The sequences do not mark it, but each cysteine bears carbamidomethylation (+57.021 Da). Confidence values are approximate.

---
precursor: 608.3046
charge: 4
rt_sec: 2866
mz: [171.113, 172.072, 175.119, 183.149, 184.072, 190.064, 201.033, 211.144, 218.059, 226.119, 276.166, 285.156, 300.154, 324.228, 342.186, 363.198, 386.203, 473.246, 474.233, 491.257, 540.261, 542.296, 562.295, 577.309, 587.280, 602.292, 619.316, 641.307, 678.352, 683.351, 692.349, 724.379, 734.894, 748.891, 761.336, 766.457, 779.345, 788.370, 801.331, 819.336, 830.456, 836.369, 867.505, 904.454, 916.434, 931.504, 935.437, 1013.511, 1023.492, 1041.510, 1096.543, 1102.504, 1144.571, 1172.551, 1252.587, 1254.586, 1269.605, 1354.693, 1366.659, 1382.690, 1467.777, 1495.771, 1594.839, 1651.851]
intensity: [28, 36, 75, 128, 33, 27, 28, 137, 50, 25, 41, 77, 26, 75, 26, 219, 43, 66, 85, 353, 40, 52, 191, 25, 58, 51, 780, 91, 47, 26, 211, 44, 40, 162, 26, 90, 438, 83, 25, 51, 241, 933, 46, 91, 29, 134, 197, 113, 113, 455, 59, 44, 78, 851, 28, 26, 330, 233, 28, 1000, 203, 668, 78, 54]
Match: KALNDAGFSHMPIIVGCGAQSTR
Confidence: near certain, 99%
Lower-ranked matches: none close
Mods: only the fixed ones; Formula: C103H168N32O32S2; Calculated mass: 2429.1944 Da; Cleavages seen: 15 of 22; From protein: Dihydrodipicolinate synthetase (SMACR_07903, A0A8S8ZN77); Protein's organism: Sordaria macrospora; Observed mass: 2429.189 Da
Annotation: b13 1382.690, y8 836.369, b11 1172.551, y6 619.316, b14 1495.771, b10 1041.510, y7 779.345, y4 491.257, b12 1269.605, a13 1354.693, y3 363.198, a14 1467.777, y9 935.437, y5 562.295, internal PI 211.144, internal PI-CO 183.149, b10-H2O 1023.492, a10 1013.511, b9 904.454, y4-NH3 474.233, b15 1594.839, y11-NH3 1144.571, y1 175.119, internal PII 324.228, y4-H2O 473.246, b16 1651.851, b5 542.296, y6-NH3 602.292, y8-NH3 819.336, internal GC 218.059, y2 276.166, b12-NH3 1252.587, internal GC-CO 190.064, y7-H2O 761.336, internal MPI 342.186
Likely also present: IGEQFTAM(ox)FR (2+, m/z 608.29): b2 171.113, b3 300.154, y4 540.261, y5 641.307, y7 916.434, y9 1102.504

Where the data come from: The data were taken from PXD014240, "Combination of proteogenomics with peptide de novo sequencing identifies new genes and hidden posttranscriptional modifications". The sample was sourced from Sordaria macrospora. The sample: strain: R19027 (wild type); genotype: wild type; genome: PRJNA391581; material: mycelium; time: 7 days; medium: BMM liquid medium; method: trypsin digestion, pH 8. The proteins underwent trypsin digestion.